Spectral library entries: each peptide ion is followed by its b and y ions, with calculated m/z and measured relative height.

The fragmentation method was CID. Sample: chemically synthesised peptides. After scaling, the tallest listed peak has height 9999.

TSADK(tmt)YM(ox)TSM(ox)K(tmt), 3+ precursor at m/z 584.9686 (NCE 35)
189.087=238 <b2>
262.159=476 <y2++>
305.675=714 <y3++>
356.199=1190 <y4++>
366.708=714 <b5++>
375.151=1190 <b4>
376.276=5239 <y1>
429.717=3095 <y5++>
448.240=2142 <b6++>
511.248=2856 <y6++>
521.757=3095 <b7++>
523.311=7143 <y2>
572.281=2142 <b8++>
610.343=7856 <y3>
615.797=952 <b9++>
689.315=2380 <b10++>
711.391=9999 <y4>
732.409=3332 <b5>
747.391=3095 <y8++>
782.909=2142 <y9++>
858.426=2142 <y5>
895.472=3095 <b6>
1021.490=476 <y6>
1042.508=714 <b7>

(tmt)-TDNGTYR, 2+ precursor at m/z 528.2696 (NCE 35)
175.119=700 <y1>
248.629=700 <y4++>
305.651=100 <y5++>
331.218=800 <b1>
338.182=500 <y2>
363.164=200 <y6++>
439.230=400 <y3>
446.245=9999 <b2>
496.251=1200 <y4>
560.288=500 <b3>
610.294=9501 <y5>
718.357=700 <b5>
725.321=900 <y6>
881.420=900 <b6>

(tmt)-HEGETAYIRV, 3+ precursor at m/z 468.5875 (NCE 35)
184.118=200 <b1++>
248.639=1700 <b2++>
274.187=700 <y2>
275.671=500 <y4++>
277.150=2199 <b3++>
311.190=300 <y5++>
341.672=4099 <b4++>
361.713=1300 <y6++>
367.229=2300 <b1>
387.271=3000 <y3>
392.195=5600 <b5++>
426.235=200 <y7++>
427.714=3601 <b6++>
454.745=600 <y8++>
496.272=700 <b2>
509.246=1000 <b7++>
519.267=300 <y9++>
550.335=9999 <y4>
553.293=500 <b3>
565.788=300 <b8++>
621.372=3999 <y5>
643.838=700 <b9++>
682.336=2300 <b4>
722.420=2300 <y6>
783.383=300 <b5>
851.462=300 <y7>
854.421=500 <b6>
908.484=100 <y8>

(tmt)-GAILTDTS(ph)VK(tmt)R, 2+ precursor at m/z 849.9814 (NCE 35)
287.192=700 <b1>
358.229=2099 <b2>
450.249=100 <y5++>
471.313=4899 <b3>
507.763=200 <y6++>
532.377=3401 <y2>
558.287=5297 <y7++>
584.397=4899 <b4>
614.829=300 <y8++>
631.445=6098 <y3>
671.371=6899 <y9++>
685.445=3100 <b5>
706.889=600 <y10++>
762.926=3300 <b10++>
798.444=1300 <y4>
899.491=9999 <y5>
901.519=1899 <b7>
1014.518=1100 <y6>
1068.518=400 <b8>
1115.566=1999 <y7>
1167.586=300 <b9>
1228.650=1700 <y8>
1341.734=600 <y9>
1412.771=400 <y10>
1524.844=1500 <b10>

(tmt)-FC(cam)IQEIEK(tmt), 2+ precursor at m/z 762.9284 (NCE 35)
376.276=9101 <y1>
377.239=4899 <b1>
505.318=5000 <y2>
537.269=7099 <b2>
574.813=200 <y7++>
618.402=7001 <y3>
650.353=5497 <b3>
747.445=5200 <y4>
778.412=4499 <b4>
875.504=7699 <y5>
907.455=8900 <b5>
988.588=5600 <y6>
1020.539=5297 <b6>
1148.618=7597 <y7>
1149.581=9999 <b7>

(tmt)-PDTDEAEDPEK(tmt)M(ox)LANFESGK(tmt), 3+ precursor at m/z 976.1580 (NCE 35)
376.276=217 <y1>
442.250=870 <b2>
520.329=652 <y3>
649.372=435 <y4>
658.325=1522 <b4>
787.367=435 <b5>
796.440=435 <y5>
799.952=435 <y10++>
843.417=652 <b11++>
858.404=435 <b6>
910.483=652 <y6>
913.000=9999 <y12++>
916.935=217 <b12++>
981.520=217 <y7>
987.447=435 <b7>
1008.995=435 <b14++>
1070.553=217 <y15++>
1094.604=435 <y8>
1102.474=8041 <b8>
1135.075=652 <y16++>
1241.640=217 <y9>
1243.112=435 <y18++>
1328.569=217 <b10>

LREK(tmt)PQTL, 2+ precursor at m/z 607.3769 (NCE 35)
270.192=345 <b2>
361.208=230 <y3>
378.750=230 <b4++>
399.235=4023 <b3>
427.276=230 <b5++>
458.261=690 <y4>
472.784=115 <y6++>
491.306=3562 <b6++>
541.830=2069 <b7++>
550.835=9999 <y7++>
756.493=460 <b4>
815.519=8622 <y5>
944.561=920 <y6>
981.604=3217 <b6>

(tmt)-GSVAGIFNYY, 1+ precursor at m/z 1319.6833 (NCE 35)
374.224=300 <b2>
473.292=1600 <b3>
544.329=2500 <b4>
601.351=4399 <b5>
714.435=5698 <b6>
847.398=100 <y7>
861.503=3999 <b7>
975.546=7402 <b8>
1138.609=9999 <b9>